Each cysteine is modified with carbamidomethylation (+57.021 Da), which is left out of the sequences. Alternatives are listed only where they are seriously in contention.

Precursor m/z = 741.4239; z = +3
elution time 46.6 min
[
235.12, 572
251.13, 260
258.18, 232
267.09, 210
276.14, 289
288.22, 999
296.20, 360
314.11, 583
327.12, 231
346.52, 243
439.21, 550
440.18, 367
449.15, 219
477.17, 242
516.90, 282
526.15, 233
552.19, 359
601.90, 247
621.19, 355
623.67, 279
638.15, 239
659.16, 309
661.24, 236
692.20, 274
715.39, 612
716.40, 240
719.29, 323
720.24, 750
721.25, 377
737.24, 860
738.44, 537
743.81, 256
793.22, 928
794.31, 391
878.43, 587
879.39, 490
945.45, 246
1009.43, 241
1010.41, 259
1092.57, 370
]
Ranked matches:
#1 KLHFLLQDLHALPHVGDIR (prob. 90%)
Theoretical neutral mass: 2221.2484 Da
Mass error: +0.7 ppm
Explained intensity: 17%
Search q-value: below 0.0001
Labelled peaks: 288.22 [y2], 661.24 [y17^3], 526.15 [b4], 623.67 [b10^2], 659.16 [b11^2], 715.39 [b12^2]

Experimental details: The origin of the sample is Bacillus subtilis subsp. subtilis NCIB 3610 = ATCC 6051 = DSM 10. Sample conditions: strain: NCIB 3610; material: pellicle biofilm cells; time: 32 h. Proteins were cut into peptides with trypsin. Fragmentation: HCD. Fragment tolerance: 0.5 m/z.